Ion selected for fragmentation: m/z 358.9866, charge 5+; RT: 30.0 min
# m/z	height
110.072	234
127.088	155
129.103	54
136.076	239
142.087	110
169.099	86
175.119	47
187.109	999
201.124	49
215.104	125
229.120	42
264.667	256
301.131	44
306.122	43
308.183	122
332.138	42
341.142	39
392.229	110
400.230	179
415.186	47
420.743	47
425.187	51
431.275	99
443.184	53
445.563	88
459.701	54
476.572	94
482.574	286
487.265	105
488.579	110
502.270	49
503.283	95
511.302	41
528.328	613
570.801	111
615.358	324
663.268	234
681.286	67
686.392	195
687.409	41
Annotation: [(431.275, "y3 +QRK"), (528.328, "y4 +P"), (264.667, "y4++"), (615.358, "y5 +S"), (308.183, "y5++"), (686.392, "y6 +A"), (392.229, "y7++ +P"), (420.743, "y8++ +G"), (502.270, "y9++ +Y"), (570.801, "y10++ +H"), (445.563, "y12+++ +GH"), (488.579, "y13+++ +E"), (229.120, "b2 +ID"), (129.103, "y1-H2O"), (511.302, "y4-NH3"), (201.124, "a2"), (169.099, "int(PA)"), (187.109, "int(DV-CO)"), (215.104, "int(DV)"), (301.131, "int(HY)"), (110.072, "imm(H)"), (136.076, "imm(Y)")]
Proposed peptide: IDVEGHHYGPASPQRK
Chance of being right: 99%
Modified residues: none
Backbone bonds with an ion: 11 of 15
Protein match: Glycerophosphocholine cholinephosphodiesterase ENPP6 (ENPP6, Q6UWR7)
Location: 192-207
Taxon: Homo sapiens
Precursor neutral mass: 1789.897 Da

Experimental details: The sample was obtained from Homo sapiens. Proteins were digested with trypsin. Acquired with HCD fragmentation.